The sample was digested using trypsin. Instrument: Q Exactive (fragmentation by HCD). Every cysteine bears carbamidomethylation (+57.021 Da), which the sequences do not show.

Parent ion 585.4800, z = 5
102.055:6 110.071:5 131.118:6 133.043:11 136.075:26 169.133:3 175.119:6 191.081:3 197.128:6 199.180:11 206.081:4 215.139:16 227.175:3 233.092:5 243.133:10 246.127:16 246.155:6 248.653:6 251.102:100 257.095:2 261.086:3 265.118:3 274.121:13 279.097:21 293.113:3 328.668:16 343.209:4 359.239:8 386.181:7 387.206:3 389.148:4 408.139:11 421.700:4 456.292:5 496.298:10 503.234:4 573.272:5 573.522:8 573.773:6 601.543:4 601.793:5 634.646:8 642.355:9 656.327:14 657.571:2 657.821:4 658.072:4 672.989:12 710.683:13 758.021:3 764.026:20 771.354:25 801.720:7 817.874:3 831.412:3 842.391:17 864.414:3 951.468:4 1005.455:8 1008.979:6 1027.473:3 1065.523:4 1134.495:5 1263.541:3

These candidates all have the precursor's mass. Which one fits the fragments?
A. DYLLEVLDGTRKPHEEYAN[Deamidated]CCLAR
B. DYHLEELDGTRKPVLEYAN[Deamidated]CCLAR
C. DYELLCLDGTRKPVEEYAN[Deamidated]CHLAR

Pick C, DYELLCLDGTRKPVEEYAN[Deamidated]CHLAR. Count of matched b and y ions: 7 for A, 6 for B and 25 for C.

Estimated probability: 99%
Matched peaks: y1 at 175.12, y2 at 246.16, y3 at 359.24, y4 at 496.30, y4^2+ at 248.65, y5 at 656.33, y5^2+ at 328.67, y6 at 771.35, y6^2+ at 386.18, y7 at 842.39, y7^2+ at 421.70, y8 at 1005.46, y8^2+ at 503.23, y9 at 1134.50, y10 at 1263.54, y16^2+ at 951.47, y16^3+ at 634.65, y17^2+ at 1008.98, y17^3+ at 672.99, y18^2+ at 1065.52, y18^3+ at 710.68, y19^3+ at 764.03, y20^3+ at 801.72, b2 at 279.10, b3 at 408.14, b2-H2O at 261.09, a2 at 251.10, int. PV-CO at 169.13, int. PV at 197.13, int. LL-CO at 199.18, int. EL-CO at 215.14, int. LL at 227.18, int. EL at 243.13, int. LC-CO at 246.13, int. YE-CO at 265.12, int. LC at 274.12, int. YE at 293.11, int. LLC at 387.21, int. CLD at 389.15, immonium E at 102.06, immonium H at 110.07, immonium C(cam) at 133.04, immonium Y at 136.08